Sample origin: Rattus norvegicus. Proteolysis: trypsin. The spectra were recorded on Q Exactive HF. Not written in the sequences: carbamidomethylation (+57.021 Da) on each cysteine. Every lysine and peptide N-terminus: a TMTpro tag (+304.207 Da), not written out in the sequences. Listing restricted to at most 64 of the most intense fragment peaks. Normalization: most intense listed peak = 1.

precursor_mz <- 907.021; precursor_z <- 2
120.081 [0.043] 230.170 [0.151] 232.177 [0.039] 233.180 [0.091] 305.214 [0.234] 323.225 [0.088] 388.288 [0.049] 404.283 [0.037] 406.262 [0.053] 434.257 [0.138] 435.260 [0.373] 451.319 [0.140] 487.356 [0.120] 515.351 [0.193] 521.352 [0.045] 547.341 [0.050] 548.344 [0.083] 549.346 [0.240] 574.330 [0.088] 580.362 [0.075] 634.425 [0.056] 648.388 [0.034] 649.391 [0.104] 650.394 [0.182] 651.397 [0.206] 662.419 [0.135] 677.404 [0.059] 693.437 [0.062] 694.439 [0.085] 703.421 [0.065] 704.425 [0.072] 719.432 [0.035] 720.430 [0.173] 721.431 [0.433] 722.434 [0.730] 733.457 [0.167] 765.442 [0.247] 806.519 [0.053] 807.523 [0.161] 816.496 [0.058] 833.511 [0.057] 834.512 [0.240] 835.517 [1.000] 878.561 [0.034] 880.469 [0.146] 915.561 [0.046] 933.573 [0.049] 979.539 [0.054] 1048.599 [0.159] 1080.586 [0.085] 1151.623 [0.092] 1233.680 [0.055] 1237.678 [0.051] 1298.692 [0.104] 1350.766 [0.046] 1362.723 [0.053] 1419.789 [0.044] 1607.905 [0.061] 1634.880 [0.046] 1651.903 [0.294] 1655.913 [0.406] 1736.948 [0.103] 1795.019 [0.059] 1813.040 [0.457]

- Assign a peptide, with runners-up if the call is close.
  1) PIFATVDGQEK - 0.99

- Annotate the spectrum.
  120.081: Imm-F | 305.214: intact tag | 451.319: y1 | 487.356: a2 | 515.351: b2 | 580.362: y2 | 634.425: a3 | 662.419: b3 | 733.457: b4 | 765.442: y4 | 816.496: b5-H2O | 834.512: b5 | 880.469: y5 | 915.561: b6-H2O | 933.573: b6 | 979.539: y6 | 1048.599: b7 | 1080.586: y7 | 1151.623: y8 | 1233.680: b9 | 1298.692: y9 | 1362.723: b10 | 1813.040: precursor